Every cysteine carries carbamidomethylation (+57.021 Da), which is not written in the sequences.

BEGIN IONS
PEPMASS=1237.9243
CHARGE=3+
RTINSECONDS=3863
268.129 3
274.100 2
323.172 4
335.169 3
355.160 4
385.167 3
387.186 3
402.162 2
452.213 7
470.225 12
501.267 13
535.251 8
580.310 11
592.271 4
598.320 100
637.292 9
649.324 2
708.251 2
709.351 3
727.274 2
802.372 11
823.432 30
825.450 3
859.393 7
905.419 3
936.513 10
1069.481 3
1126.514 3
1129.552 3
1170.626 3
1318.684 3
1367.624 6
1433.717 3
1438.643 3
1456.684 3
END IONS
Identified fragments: y5 at 598.320; y7 at 823.432; y4 at 501.267; y5-H2O at 580.310; y8 at 936.513; b8-H2O at 637.292; int P(ox)GPP(ox)GP at 535.251; int PPQE at 452.213; int PQP at 323.172; int PQE at 355.160; y3-NH3 at 387.186; int P(ox)GP at 268.129; b17 at 1456.684; b17-H2O at 1438.643; y6-NH3 at 709.351; y10 at 1170.626; b3 at 274.100; b5 at 402.162
Best hit: TGDAGPVGP(ox)P(ox)GPP(ox)GPPGP(ox)PGPPSAGFDFSFLPQPPQEK (confidence 0.15); else TGDAGPVGP(ox)P(ox)GPPGPP(ox)GP(ox)PGPPSAGFDFSFLPQPPQEK (confidence 0.15)
The peaks do not settle the modification site.
Precursor neutral mass: 3710.751 Da

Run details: Sample from Homo sapiens. Enzyme used for proteolysis: trypsin. Instrument: LTQ Orbitrap Velos.